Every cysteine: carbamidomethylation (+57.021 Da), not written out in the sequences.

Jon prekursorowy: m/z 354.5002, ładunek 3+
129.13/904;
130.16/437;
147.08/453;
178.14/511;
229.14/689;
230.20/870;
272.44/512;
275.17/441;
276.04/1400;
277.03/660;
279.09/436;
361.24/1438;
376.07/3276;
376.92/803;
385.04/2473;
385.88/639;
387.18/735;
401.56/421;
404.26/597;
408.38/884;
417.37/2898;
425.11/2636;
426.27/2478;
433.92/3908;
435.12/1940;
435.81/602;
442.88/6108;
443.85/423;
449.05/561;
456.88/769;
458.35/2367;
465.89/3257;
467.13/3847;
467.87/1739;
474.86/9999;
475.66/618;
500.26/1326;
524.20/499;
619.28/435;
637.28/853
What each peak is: 129.13 = y(1)-H2O+, 147.08 = y(1)+, 229.14 = b(2)+, 276.04 = y(2)-H2O+, 385.04 = b(6)++ or b(3)+, 408.38 = y(6)-H2O++, 417.37 = y(6)++, 425.11 = y(3)+, 458.35 = b(7)++, 474.86 = y(7)++, 500.26 = b(4)+, 619.28 = b(5)-H2O+, 637.28 = b(5)+
Sequences that fit: {"IDRDHMM[+15.9949]K": 0.80, "IDRDHM[+15.9949]MK": 0.20}
The peaks do not settle the modification site.

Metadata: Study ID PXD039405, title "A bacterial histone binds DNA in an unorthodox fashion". Experimental condition: organism: Bdellovibrio bacteriovorus; material: cells; extract: sucrose gradient top fraction (soluble cytosolic proteins); method: LTQ Orbitrap Velos, CID, 120 min stepped gradient. Digestion enzyme: trypsin. Fragment ions were generated by CID. Fragment masses are of low resolution, good to about 0.5 m/z.